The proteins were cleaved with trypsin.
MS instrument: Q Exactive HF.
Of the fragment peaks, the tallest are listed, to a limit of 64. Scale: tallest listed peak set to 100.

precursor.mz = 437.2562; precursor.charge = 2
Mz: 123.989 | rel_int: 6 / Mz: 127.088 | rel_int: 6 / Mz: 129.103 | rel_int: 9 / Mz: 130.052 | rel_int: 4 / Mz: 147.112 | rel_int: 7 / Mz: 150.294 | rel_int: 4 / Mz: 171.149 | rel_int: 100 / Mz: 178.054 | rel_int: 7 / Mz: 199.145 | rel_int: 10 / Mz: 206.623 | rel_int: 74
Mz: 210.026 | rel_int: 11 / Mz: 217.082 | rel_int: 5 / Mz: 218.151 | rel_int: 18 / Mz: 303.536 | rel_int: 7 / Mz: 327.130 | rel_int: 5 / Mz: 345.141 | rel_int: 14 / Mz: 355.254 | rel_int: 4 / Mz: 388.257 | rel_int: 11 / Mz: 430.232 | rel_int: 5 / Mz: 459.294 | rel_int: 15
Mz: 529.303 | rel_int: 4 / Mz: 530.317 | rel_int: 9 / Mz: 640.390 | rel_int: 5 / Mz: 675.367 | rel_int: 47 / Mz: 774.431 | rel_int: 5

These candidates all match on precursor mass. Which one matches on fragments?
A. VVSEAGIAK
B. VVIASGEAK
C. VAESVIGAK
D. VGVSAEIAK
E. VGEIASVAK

The answer is A. Matched b and y ions per candidate: 7 for A, 5 for B, 4 for C, 3 for D and 3 for E.

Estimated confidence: near certain, 99%
What each peak is:
- 147.112: y1
- 218.151: y2
- 388.257: y4
- 459.294: y5
- 675.367: y7
- 774.431: y8
- 199.145: b2
- 129.103: y1-H2O
- 171.149: a2
- 217.082: internal SE
- 345.141: internal SEAG